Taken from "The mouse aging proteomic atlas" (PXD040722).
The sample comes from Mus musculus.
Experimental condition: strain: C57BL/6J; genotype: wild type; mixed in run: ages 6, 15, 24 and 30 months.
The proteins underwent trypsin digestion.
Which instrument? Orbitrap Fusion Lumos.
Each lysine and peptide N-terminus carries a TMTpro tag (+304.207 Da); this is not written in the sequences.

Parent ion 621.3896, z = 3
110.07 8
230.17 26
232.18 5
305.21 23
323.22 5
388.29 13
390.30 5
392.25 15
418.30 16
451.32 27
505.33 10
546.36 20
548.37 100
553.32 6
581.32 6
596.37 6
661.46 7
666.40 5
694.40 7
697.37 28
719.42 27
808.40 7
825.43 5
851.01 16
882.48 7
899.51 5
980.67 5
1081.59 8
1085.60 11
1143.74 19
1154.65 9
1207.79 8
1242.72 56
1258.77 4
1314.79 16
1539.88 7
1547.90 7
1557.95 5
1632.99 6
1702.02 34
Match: SIVN(+0.98)YKPK
Probability: 0.99
Chemical formula: C68[13C]21H147N13[15N]6O22; Theoretical neutral mass: 1861.1495 Da; Mass error: -1.3 ppm; Share of listed intensity explained: 42%; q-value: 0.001; Species: Mus musculus; Precursor neutral mass: 1861.147 Da; Residues the ladder does not order: none
Assigned peaks:
* 305.21 = whole tag
* 392.25 = b1+
* 451.32 = y1+
* 505.33 = b2+
* 548.37 = y2+
* 719.42 = b4+
* 882.48 = b5+
* 980.67 = y3+
* 1143.74 = y4+
* 1258.77 = y5+
* 1314.79 = b6+